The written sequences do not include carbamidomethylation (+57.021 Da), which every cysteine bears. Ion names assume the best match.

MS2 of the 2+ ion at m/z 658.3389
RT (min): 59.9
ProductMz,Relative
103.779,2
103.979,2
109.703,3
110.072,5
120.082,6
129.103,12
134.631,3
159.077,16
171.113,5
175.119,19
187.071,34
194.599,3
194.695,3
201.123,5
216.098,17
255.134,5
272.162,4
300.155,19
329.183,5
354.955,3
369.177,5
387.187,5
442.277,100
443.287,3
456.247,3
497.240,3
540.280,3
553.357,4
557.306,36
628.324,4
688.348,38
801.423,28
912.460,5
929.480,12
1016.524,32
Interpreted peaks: 175.12 y1; 688.35 y5; 929.48 y7; 201.12 b2; 272.16 b3; 387.19 b4; 628.32 b6; 912.46 y7-NH3; 456.25 y7-H2O++; 369.18 b4-H2O; 300.16 int(ADL)
Suggested sequence: TVADLQRDNQR
Probability correct: 0.98
Modified residues: none | Chemical formula: C52H90N20O20 | Calculated mass: 1314.6640 Da | Precursor mass error: -0.6 ppm | Share of listed intensity explained: 26% | Backbone bonds with an ion: 5 of 10 | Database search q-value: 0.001 | Protein's organism: Homo sapiens | Order taken from the database: T1-V2, L5-Q6, R7-Q10

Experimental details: The sample was sourced from Homo sapiens. Recorded for this sample: run type: fraction series; material: kidney cortex biopsy, pooled; fraction: gel slice 22. The proteins were cleaved with trypsin. The instrument in this experiment was Q Exactive HF.